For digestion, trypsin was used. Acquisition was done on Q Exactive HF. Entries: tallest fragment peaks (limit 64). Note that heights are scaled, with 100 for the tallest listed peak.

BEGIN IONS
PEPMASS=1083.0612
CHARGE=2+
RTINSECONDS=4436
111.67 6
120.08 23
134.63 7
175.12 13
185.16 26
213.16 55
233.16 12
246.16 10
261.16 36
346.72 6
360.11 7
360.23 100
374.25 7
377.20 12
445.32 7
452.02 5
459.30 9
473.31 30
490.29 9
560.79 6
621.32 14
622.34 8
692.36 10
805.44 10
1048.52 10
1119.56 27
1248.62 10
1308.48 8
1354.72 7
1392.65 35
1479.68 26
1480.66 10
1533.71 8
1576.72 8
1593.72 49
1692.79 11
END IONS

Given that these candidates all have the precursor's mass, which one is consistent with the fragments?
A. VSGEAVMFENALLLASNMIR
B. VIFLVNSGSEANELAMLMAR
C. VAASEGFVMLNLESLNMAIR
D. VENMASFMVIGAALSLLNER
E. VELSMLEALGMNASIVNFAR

The answer is VIFLVNSGSEANELAMLMAR, option B.

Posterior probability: 99%
Ion assignments: Imm-F at 120.08 | y1 at 175.12 | a2 at 185.16 | b2 at 213.16 | internal IF-CO at 233.16 | y2 at 246.16 | internal IF at 261.16 | b3 at 360.23 | y3 at 377.20 | a4 at 445.32 | b4 at 473.31 | y4 at 490.29 | y5 at 621.32 | y6 at 692.36 | y7 at 805.44 | y9 at 1048.52 | y10 at 1119.56 | y11 at 1248.62 | y13 at 1392.65 | y14 at 1479.68 | y15-NH3 at 1576.72 | y15 at 1593.72 | y16 at 1692.79